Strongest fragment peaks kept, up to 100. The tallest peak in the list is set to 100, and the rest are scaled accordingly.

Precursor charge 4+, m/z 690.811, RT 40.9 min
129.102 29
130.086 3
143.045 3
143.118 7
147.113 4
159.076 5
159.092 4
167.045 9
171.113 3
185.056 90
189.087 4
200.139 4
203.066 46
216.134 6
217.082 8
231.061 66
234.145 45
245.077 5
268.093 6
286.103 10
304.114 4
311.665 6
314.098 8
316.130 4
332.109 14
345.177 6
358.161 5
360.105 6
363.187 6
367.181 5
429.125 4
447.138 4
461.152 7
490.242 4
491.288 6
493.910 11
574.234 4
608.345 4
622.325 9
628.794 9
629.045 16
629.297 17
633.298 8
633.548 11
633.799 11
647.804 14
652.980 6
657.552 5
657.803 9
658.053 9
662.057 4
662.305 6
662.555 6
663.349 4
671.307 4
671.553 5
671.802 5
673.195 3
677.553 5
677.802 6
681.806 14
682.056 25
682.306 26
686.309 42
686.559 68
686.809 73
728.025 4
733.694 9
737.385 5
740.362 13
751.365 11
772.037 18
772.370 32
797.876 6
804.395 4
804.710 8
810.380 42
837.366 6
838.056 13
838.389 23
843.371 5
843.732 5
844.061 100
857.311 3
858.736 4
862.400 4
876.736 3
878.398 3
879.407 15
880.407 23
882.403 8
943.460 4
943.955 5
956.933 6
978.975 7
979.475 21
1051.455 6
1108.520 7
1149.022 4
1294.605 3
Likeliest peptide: DDTDDEIAKYDGKWEVEEMKESK 0.99
Modifications: none
Molecular formula: C117H178N28O47S
Share of listed intensity explained: 70%
Protein match: Calnexin (CANX, P27824)
Neutral mass: 2759.215 Da
Stretches of unproven order: E6-I7, G12-K13
Fragment matches:
147.113  y1
234.145  y2
363.187  y3
491.288  y4
622.325  y5
311.665  y5++
751.365  y6
880.407  y7
979.475  y8
490.242  y8++
1108.520  y9
1294.605  y10
647.804  y10++
740.362  y12++
493.910  y12+++
797.876  y13++
879.407  y14++
943.460  y15++
978.975  y16++
652.980  y16+++
733.694  y18+++
772.037  y19+++
810.380  y20+++
844.061  y21+++
633.298  y21++++
882.403  y22+++
662.057  y22++++
231.061  b2
332.109  b3
447.138  b4
129.102  y1-H2O
130.086  y1-NH3
216.134  y2-H2O
345.177  y3-H2O
367.181  y6-H2O++
862.400  y7-H2O
314.098  b3-H2O
429.125  b4-H2O
673.195  b6-H2O
857.311  b8-H2O
203.066  a2
304.114  a3
686.309  precursor-H2O++++
686.559  precursor-NH3++++
189.087  internal DT-CO
200.139  internal AK
217.082  internal DT
245.077  internal DE
316.130  internal WE
358.161  internal DEI
360.105  internal DDE
461.152  internal TDDE
159.092  Imm-W
633.548  y21++++ isotope
633.799  y21++++ 2nd isotope
662.305  y22++++ isotope
662.555  y22++++ 2nd isotope
686.809  precursor-NH3++++ isotope
772.370  y19+++ isotope
943.955  y15++ isotope

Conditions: Material from Homo sapiens was analysed. The digest was prepared with trypsin. Fragmentation: HCD.